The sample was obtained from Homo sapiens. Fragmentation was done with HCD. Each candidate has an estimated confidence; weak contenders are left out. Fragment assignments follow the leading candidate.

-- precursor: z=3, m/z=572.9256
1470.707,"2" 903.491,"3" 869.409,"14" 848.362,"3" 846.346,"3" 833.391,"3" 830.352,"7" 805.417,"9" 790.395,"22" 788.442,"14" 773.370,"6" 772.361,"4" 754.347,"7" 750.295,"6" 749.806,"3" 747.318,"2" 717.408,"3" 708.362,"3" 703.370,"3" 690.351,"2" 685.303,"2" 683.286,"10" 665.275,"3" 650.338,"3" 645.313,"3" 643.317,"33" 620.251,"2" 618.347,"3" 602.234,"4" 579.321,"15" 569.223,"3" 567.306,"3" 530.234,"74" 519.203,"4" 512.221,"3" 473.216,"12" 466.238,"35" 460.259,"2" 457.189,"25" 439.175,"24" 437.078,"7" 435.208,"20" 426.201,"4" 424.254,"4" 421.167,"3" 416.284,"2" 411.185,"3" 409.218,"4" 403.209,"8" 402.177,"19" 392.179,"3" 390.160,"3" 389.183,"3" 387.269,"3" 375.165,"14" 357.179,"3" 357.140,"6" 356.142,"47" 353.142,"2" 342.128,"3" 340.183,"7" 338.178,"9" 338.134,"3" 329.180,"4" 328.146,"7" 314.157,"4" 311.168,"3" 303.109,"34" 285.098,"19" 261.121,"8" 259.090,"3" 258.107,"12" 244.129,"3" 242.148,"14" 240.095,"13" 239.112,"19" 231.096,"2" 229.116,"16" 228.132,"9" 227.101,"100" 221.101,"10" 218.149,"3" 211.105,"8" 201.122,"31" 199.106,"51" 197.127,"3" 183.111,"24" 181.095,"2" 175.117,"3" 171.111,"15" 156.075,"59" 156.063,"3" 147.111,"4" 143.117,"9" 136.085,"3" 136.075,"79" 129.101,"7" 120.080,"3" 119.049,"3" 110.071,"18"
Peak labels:
110.071 imm. H
136.075 imm. Y
156.075 y1
201.122 a2
211.105 b2-H2O
228.132 internal-GAV
229.116 b2
239.112 y2-CH4SO
242.148 internal-LGA
285.098 y2-H2O
303.109 y2
328.146 internal-ETP
338.134 internal-PEE-H2O
338.178 y3-CH4SO
340.183 internal-PEL
356.142 internal-PEE
375.165 internal-GAVM(+15.99)
390.160 internal-YPE
392.179 b3
402.177 y3
403.209 y8-CH4SO(2+)
409.218 y4-CH4SO
426.201 y8-H2O(2+)
435.208 y8(2+)
457.189 internal-PEET
466.238 y5-CH4SO
473.216 y4
519.203 internal-YPEE
530.234 y5
567.306 internal-PELGAV
579.321 y6-CH4SO
643.317 y6
683.286 internal-PEETPE
708.362 y7-CH4SO
747.318 b6
754.347 y7-H2O
772.361 y7
805.417 y8-CH4SO
830.352 b7-H2O
848.362 b7
869.409 y8
Best match: EVYPEETPELGAVM(+15.99)H
Match confidence: 99%
Modifications: oxidation on M14
Molecular formula: C75H113N17O27S
Calculated mass: 1715.7713 Da
Matched intensity: 61%
Source protein: Glycosaminoglycan xylosylkinase (FAM20B, O75063)
Residues: 75-89
Protein's organism: Homo sapiens